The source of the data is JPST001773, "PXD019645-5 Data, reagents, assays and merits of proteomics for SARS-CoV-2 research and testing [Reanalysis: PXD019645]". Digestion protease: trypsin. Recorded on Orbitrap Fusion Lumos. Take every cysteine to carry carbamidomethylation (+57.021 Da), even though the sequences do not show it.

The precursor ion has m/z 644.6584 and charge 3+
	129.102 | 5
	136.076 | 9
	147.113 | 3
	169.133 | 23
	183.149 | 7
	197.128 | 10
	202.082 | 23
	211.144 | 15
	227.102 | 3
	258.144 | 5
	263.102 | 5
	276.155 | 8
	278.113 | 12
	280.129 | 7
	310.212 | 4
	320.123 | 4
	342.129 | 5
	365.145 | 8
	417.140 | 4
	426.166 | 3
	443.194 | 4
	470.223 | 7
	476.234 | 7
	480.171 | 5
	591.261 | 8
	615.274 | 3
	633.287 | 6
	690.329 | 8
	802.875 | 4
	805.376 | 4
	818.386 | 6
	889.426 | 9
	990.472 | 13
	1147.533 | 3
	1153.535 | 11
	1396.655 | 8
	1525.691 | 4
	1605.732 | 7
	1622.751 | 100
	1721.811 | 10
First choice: VPIPEDKYTAQVDAEEK
Conf.: secure
Modifications: none
Molecular formula: C85H134N20O31
Monoisotopic mass: 1930.9524 Da
Stretches of unproven order: V1-P2, D6-K7, A14-E15
Identified fragments: {"y1-H2O": 129.102, "immonium Y": 136.076, "y1": 147.113, "a2": 169.133, "internal PI-CO": 183.149, "b2": 197.128, "internal PI": 211.144, "internal PE": 227.102, "y2-H2O": 258.144, "y2": 276.155, "b3": 310.212, "internal PED": 342.129, "internal PEDK": 470.223, "y4": 476.234, "y5": 591.261, "internal PEDKY": 633.287, "y6": 690.329, "y14-H2O++": 802.875, "y7": 818.386, "y8": 889.426, "y9": 990.472, "y10": 1153.535, "y12": 1396.655, "y13": 1525.691, "y14-NH3": 1605.732, "y14": 1622.751}